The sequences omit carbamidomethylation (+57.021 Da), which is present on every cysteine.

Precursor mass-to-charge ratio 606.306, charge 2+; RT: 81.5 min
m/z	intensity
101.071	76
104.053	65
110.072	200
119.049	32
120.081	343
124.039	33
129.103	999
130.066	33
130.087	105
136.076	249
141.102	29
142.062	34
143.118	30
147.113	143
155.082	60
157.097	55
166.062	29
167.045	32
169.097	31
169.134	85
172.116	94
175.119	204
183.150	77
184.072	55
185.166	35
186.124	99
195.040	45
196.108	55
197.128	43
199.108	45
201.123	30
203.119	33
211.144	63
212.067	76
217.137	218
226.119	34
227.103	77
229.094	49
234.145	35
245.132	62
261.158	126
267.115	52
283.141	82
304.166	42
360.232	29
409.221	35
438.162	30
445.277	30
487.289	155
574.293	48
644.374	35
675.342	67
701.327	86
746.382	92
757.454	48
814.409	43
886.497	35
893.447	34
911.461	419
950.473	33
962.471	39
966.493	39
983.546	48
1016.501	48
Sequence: DGKPLYEYAR
Reliability: near certain
Chemical formula: C55H82N14O17 | Bond coverage: 5 of 9 | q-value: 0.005 | Species: Bordetella bronchiseptica | Order not shown by the fragments: D1-K3, Y6-E7, Y8-A9
Marked peaks:
101.071	76	unassigned
104.053	65	unassigned
110.072	200	unassigned
119.049	32	unassigned
120.081	343	unassigned
124.039	33	unassigned
129.103	999	unassigned
130.066	33	unassigned
130.087	105	unassigned
136.076	249	immonium Y
141.102	29	unassigned
142.062	34	unassigned
143.118	30	unassigned
147.113	143	unassigned
155.082	60	unassigned
157.097	55	unassigned
166.062	29	unassigned
167.045	32	unassigned
169.097	31	unassigned
169.134	85	unassigned
172.116	94	unassigned
175.119	204	y1
183.150	77	unassigned
184.072	55	unassigned
185.166	35	unassigned
186.124	99	unassigned
195.040	45	unassigned
196.108	55	unassigned
197.128	43	unassigned
199.108	45	unassigned
201.123	30	unassigned
203.119	33	unassigned
211.144	63	unassigned
212.067	76	unassigned
217.137	218	unassigned
226.119	34	unassigned
227.103	77	unassigned
229.094	49	unassigned
234.145	35	unassigned
245.132	62	unassigned
261.158	126	unassigned
267.115	52	unassigned
283.141	82	b3-H2O
304.166	42	unassigned
360.232	29	unassigned
409.221	35	y3
438.162	30	unassigned
445.277	30	unassigned
487.289	155	unassigned
574.293	48	unassigned
644.374	35	unassigned
675.342	67	unassigned
701.327	86	y5
746.382	92	unassigned
757.454	48	unassigned
814.409	43	y6
886.497	35	unassigned
893.447	34	y7-H2O
911.461	419	y7
950.473	33	unassigned
962.471	39	unassigned
966.493	39	unassigned
983.546	48	unassigned
1016.501	48	unassigned
Likely interfering peptide: NNPELQAAINK [z=2] - y1 147.113, b2 229.094, y2 261.158, y4 445.277, y6 644.374, y7 757.454, y8 886.497

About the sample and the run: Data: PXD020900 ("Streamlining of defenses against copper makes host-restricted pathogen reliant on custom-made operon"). The biological source of the sample is Bordetella bronchiseptica. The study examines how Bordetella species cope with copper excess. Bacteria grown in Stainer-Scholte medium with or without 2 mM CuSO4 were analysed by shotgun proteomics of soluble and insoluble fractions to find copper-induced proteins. Sample details: material: cells; medium: Stainer-Scholte medium. The digest was prepared with trypsin. Acquired on Q Exactive.